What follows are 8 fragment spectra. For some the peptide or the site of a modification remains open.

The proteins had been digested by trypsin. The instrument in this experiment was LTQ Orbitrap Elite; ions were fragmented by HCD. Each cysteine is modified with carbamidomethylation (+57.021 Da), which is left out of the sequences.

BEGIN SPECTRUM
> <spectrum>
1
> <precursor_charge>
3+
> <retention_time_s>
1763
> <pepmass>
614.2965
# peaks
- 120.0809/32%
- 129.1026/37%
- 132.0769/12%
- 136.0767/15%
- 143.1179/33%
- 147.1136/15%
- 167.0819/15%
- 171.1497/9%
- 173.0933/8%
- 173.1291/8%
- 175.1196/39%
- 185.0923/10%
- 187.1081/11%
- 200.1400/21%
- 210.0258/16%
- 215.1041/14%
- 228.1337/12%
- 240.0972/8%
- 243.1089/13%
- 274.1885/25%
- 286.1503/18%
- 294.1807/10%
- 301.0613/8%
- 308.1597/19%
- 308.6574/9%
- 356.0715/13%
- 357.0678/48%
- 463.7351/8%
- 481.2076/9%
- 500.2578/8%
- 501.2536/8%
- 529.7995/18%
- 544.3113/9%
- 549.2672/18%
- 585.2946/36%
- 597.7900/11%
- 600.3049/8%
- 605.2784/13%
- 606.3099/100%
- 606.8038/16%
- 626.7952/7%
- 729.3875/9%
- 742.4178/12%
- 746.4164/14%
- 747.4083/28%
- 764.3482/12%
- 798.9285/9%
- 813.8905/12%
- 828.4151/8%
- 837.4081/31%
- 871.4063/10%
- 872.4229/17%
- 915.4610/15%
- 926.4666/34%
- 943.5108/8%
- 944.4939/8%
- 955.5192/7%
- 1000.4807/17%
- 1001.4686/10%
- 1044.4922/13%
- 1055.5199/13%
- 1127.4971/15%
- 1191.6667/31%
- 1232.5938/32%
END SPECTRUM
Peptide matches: {"VDVSAHPFCGGVPEDVR": "95%"}
Modifications: only the fixed ones
Molecular formula: C79H121N23O26S
Calculated mass: 1839.8574 Da
Cleavages seen: 6 of 16
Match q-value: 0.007
Measured neutral mass: 1839.868 Da
Order not fixed by the main ion series: V3-G11, P13-D15
Explained peaks: 120.0809 F immonium | 175.1196 y1 | 187.1081 a2 | 215.1041 b2 | 274.1885 y2 | 308.1597 y5²⁺ | 813.8905 y15²⁺ | 871.4063 y16²⁺ | 1127.4971 b11

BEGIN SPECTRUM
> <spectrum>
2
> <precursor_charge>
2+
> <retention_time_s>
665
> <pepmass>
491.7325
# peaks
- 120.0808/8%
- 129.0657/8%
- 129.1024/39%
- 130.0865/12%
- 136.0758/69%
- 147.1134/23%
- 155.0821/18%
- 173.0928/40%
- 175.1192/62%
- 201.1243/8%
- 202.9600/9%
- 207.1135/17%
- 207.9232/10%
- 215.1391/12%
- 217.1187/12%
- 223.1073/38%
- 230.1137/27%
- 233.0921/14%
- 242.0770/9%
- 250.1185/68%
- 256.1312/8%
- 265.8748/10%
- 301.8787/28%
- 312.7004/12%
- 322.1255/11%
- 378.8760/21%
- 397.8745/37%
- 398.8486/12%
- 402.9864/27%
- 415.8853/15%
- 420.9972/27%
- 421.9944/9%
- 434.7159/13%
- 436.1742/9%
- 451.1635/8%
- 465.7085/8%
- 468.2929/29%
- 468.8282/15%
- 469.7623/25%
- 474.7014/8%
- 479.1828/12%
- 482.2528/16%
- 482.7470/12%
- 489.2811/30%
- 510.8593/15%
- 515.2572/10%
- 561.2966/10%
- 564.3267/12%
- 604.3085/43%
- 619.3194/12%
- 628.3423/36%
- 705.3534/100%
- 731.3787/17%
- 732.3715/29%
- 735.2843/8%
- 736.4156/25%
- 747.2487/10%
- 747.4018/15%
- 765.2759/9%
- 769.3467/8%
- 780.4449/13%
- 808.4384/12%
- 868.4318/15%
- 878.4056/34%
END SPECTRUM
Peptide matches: {"NYTDQSVR": "85%"}
Modifications: none
Molecular formula: C40H63N13O16
Calculated mass: 981.4516 Da
Cleavages seen: 5 of 7
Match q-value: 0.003
Measured neutral mass: 981.450 Da
Order not fixed by the main ion series: Q5-V7
Explained peaks: 136.0758 Y immonium | 175.1192 y1 | 250.1185 a2 | 434.7159 y7²⁺ | 489.2811 y4 | 604.3085 y5 | 705.3534 y6 | 868.4318 y7

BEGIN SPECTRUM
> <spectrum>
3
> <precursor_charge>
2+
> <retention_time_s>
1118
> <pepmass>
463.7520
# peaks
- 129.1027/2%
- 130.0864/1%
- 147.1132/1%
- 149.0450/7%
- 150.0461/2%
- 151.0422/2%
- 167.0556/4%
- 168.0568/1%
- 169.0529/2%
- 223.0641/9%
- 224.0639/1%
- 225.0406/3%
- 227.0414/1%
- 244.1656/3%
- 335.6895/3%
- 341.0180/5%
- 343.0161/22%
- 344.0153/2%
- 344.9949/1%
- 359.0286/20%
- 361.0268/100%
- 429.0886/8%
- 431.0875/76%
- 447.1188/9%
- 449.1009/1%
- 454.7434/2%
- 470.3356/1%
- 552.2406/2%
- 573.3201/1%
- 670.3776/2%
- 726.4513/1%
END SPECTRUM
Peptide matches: {"QGAPTDLPK": "75%"}
Measured neutral mass: 925.489 Da
Explained peaks: 129.1027 y1-H2O | 130.0864 y1-NH3 | 147.1132 y1 | 244.1656 y2 | 335.6895 y6²⁺ | 454.7434 p-H2O²⁺ | 552.2406 b6-H2O | 573.3201 y5 | 670.3776 y6

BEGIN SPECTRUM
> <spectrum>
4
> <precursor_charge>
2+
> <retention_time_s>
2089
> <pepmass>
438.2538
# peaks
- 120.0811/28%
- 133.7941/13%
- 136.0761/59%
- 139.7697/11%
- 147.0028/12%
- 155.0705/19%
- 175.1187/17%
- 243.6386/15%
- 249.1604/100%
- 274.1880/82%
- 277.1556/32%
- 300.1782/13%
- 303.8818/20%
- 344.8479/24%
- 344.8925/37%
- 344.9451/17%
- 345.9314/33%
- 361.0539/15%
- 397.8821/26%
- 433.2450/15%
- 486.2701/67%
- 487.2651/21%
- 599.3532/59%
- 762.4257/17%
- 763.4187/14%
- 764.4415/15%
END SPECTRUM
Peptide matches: {"LYLPDVR": "85%"}
Modifications: none
Molecular formula: C41H66N10O11
Calculated mass: 874.4913 Da
Cleavages seen: 5 of 6
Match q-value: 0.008
Measured neutral mass: 874.493 Da
Order not fixed by the main ion series: P4-D5
Explained peaks: 136.0761 Y immonium | 175.1187 y1 | 243.6386 y4²⁺ | 249.1604 a2 | 274.1880 y2 | 277.1556 b2 | 300.1782 y5²⁺ | 486.2701 y4 | 599.3532 y5 | 762.4257 y6

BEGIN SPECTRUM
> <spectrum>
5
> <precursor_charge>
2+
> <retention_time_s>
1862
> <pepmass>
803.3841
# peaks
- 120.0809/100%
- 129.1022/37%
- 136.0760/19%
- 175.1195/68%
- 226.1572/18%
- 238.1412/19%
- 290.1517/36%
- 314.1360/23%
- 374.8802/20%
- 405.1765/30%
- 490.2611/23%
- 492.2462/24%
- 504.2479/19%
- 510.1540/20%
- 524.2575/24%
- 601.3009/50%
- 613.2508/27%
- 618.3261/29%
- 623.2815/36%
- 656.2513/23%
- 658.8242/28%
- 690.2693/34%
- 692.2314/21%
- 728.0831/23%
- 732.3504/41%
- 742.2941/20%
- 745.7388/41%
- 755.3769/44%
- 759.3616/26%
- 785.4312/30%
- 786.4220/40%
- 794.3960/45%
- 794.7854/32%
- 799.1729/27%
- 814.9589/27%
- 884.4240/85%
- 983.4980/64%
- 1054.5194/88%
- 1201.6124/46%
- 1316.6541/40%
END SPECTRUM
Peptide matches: {"AAFDFAVEHQSVER": "85%"}
Modifications: none
Molecular formula: C71H104N20O23
Calculated mass: 1604.7583 Da
Cleavages seen: 10 of 13
Measured neutral mass: 1604.754 Da
Order not fixed by the main ion series: S11-E13
Explained peaks: 120.0809 F immonium | 175.1195 y1 | 290.1517 b3 | 405.1765 b4 | 490.2611 y4 | 492.2462 y8²⁺ | 601.3009 y10²⁺ | 618.3261 y5 | 623.2815 b6 | 658.8242 y11²⁺ | 732.3504 y12²⁺ | 755.3769 y6 | 759.3616 y13-NH3²⁺ | 794.3960 p-H2O²⁺ | 884.4240 y7 | 983.4980 y8 | 1054.5194 y9 | 1201.6124 y10

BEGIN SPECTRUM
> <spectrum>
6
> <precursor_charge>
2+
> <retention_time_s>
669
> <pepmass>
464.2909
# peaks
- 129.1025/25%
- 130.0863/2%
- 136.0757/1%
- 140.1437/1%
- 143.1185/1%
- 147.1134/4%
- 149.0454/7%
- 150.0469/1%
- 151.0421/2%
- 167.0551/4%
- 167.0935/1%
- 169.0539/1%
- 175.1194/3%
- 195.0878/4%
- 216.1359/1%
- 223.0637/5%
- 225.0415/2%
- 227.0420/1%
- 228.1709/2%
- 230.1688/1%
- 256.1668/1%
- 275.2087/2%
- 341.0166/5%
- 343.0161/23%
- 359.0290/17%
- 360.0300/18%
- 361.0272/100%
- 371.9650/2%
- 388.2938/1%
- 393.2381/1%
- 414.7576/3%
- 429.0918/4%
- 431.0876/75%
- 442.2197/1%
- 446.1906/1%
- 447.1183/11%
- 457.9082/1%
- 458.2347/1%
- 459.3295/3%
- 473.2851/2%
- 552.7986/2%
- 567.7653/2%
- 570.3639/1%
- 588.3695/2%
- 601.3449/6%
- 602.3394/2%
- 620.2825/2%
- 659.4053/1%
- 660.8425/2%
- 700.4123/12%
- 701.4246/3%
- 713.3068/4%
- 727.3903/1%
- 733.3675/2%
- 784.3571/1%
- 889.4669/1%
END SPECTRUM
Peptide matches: {"VKVQAVQR": "85%"}
Modifications: none
Molecular formula: C40H74N14O11
Calculated mass: 926.5661 Da
Cleavages seen: 5 of 7
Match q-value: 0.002
Measured neutral mass: 926.567 Da
Order not fixed by the main ion series: A5-Q7
Explained peaks: 175.1194 y1 | 228.1709 b2 | 414.7576 y7²⁺ | 473.2851 y4 | 601.3449 y5 | 700.4123 y6

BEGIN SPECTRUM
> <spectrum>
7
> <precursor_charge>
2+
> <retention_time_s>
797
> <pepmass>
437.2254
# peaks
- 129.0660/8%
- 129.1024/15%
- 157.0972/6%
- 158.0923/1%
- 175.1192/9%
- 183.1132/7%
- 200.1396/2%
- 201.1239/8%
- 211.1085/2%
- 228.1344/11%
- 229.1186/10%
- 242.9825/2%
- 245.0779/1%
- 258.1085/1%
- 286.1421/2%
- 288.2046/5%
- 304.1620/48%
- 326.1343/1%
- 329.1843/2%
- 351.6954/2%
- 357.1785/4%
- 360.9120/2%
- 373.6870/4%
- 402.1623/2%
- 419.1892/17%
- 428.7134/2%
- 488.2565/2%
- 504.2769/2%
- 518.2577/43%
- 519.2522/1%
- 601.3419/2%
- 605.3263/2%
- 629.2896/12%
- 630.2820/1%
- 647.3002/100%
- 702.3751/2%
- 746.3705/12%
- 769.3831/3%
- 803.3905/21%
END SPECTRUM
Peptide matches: {"NGPTTDIR": "85%"}
Modifications: none
Molecular formula: C35H60N12O14
Calculated mass: 872.4352 Da
Cleavages seen: 5 of 7
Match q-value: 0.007
Measured neutral mass: 872.436 Da
Order not fixed by the main ion series: N1-G2, T5-D6
Explained peaks: 158.0923 y1-NH3 | 175.1192 y1 | 288.2046 y2 | 351.6954 y6²⁺ | 428.7134 p-NH3²⁺ | 504.2769 y4 | 605.3263 y5 | 702.3751 y6

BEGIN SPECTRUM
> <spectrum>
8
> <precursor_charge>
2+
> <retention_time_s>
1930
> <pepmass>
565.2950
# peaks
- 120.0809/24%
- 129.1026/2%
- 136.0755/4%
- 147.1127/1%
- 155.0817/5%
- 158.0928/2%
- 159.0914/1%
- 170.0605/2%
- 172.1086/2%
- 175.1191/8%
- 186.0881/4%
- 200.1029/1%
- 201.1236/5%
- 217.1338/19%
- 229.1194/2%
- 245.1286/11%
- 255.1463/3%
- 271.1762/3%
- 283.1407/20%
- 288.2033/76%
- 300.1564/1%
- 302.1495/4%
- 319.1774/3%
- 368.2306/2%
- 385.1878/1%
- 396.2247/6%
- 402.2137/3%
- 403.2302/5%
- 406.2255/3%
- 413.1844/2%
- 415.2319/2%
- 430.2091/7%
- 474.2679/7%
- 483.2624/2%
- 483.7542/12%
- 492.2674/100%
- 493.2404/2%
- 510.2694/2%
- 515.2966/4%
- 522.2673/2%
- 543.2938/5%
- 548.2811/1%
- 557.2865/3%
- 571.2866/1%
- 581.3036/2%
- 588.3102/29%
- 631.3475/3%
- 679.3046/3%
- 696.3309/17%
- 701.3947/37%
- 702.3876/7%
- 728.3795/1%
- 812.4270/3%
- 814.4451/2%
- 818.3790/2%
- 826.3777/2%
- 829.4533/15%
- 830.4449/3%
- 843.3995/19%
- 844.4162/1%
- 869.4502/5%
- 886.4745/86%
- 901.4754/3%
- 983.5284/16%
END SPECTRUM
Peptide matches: {"DIAQAVEEVR": "65%", "LDQAALDDLR": "15%"}
Another sequence also explains some of the peaks.
Measured neutral mass: 1128.575 Da
Explained peaks for the first candidate: 158.0928 y1-NH3 | 175.1191 y1 | 201.1236 a2 | 229.1194 b2 | 300.1564 b3 | 403.2302 y3 | 581.3036 b6-NH3 | 631.3475 y5 | 702.3876 y6 | 812.4270 y7-H2O | 830.4449 y7 | 901.4754 y8